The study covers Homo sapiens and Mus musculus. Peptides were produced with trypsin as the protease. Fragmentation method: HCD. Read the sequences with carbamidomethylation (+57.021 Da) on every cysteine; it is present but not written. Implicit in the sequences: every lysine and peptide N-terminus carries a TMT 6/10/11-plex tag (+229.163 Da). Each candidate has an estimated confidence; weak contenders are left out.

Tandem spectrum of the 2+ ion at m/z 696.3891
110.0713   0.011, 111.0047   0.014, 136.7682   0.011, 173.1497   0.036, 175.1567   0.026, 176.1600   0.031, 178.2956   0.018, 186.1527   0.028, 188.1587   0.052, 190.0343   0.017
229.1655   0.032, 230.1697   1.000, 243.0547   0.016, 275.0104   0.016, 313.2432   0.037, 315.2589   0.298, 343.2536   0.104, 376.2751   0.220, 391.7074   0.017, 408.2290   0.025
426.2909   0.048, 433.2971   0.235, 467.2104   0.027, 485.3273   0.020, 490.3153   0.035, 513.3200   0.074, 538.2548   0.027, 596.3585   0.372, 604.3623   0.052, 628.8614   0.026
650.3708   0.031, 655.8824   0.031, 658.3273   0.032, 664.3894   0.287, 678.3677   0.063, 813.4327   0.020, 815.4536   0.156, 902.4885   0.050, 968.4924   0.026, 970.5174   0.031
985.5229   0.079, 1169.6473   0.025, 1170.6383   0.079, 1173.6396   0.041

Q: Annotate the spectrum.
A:
376.2751 → y1+
490.3153 → y2+
604.3623 → y3+
815.4536 → y5+
408.2290 → y5++
902.4885 → y6+
343.2536 → b1+
985.5229 → y7-CH4SO+
426.2909 → b2-CH4SO+
513.3200 → b3-CH4SO+
315.2589 → a1+
664.3894 → precursor-CH4SO++
230.1697 → cleaved tag

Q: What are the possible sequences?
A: IM[Oxidation]SPNNNK
Estimated confidence: 99%